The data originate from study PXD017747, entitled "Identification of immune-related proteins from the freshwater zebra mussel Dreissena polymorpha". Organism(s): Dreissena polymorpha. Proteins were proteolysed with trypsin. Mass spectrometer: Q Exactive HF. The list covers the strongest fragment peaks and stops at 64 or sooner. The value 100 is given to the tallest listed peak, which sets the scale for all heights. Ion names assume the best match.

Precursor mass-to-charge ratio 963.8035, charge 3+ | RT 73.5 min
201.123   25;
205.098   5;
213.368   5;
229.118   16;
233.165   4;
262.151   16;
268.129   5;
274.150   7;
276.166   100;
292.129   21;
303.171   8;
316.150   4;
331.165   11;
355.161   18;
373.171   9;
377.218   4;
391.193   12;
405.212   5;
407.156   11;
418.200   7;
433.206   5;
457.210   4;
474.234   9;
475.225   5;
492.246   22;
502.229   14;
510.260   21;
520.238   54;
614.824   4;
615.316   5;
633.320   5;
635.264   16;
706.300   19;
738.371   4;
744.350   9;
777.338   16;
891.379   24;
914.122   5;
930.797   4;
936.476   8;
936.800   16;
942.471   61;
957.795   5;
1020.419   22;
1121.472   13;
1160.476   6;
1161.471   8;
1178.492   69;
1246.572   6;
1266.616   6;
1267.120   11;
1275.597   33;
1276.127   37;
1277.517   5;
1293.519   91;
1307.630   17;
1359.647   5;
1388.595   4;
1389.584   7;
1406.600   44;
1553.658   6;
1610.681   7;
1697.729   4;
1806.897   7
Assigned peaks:
274.150: y4(2+)
276.166: y2
391.193: y3
510.260: y8(2+)
738.371: y12(2+)
942.471: precursor-CH4SO(3+)
957.795: precursor-H2O(3+)
1246.572: y20(2+)
1307.630: b21(2+)
1359.647: y11-NH3
1806.897: b15-CH4SO
Sequences that fit: {"QLREM(+15.99)QNQLQEVLEDLETERDTR": "90%"}
Modified residues: oxidation on M5
Elemental formula: C117H197N37O46S
Monoisotopic mass: 2888.3934 Da
Error: -1.6 ppm
Cleavages seen: 6 of 22
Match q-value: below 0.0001
Species: Dreissena polymorpha
Residues the ladder does not order: Q1-R3, E4-E11, V12-D15, L16-E19, T22-R23